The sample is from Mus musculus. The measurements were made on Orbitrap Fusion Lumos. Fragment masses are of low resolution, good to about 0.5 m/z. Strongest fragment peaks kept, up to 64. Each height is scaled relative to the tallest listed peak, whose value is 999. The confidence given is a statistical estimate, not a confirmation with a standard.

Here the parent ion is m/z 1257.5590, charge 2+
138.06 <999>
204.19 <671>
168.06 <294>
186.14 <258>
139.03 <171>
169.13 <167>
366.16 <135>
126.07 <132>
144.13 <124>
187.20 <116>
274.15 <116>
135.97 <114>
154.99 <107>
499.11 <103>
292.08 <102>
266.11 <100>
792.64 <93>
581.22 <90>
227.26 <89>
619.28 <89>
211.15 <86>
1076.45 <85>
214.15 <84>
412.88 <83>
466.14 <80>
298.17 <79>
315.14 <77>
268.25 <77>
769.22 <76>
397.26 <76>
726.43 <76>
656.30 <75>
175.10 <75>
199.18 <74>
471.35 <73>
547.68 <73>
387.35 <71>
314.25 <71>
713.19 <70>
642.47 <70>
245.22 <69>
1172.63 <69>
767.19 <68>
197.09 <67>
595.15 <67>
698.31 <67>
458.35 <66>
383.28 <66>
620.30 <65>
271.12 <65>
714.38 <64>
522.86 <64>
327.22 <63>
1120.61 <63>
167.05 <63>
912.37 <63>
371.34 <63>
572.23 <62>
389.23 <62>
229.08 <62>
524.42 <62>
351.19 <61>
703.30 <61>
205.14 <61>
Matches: no confident match
Precursor neutral mass: 2513.103 Da